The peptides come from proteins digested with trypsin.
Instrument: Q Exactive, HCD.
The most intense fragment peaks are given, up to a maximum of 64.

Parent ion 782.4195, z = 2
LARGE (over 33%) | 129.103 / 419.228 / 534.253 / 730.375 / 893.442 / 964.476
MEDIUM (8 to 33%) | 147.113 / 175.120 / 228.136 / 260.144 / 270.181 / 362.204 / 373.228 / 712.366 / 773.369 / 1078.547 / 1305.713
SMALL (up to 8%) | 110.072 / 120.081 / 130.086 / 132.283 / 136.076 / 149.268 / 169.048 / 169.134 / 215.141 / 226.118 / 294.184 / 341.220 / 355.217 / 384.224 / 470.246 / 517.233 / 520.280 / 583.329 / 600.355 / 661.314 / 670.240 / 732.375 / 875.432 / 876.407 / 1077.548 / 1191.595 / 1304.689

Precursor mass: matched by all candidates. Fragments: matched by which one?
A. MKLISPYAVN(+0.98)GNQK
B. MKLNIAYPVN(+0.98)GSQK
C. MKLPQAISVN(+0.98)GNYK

Answer: B
b and y ion matches: 5 for A, 12 for B and 5 for C.

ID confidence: 99%
Peak labels: 730.38 y7, 129.10 y1-H2O, 534.25 y5, 964.48 y9, 419.23 y4, 893.44 y8, 373.23 b3, 228.14 internal LN, 260.14 b2, 147.11 y1, 712.37 y7-H2O, 362.20 y3, 355.22 b3-H2O, 1191.60 y11, 600.36 b5, 470.25 b4-NH3, 1304.69 y12, 136.08 Y immonium, 875.43 y8-H2O, 876.41 y8-NH3, 341.22 internal LNI, 583.33 b5-NH3, 130.09 y1-NH3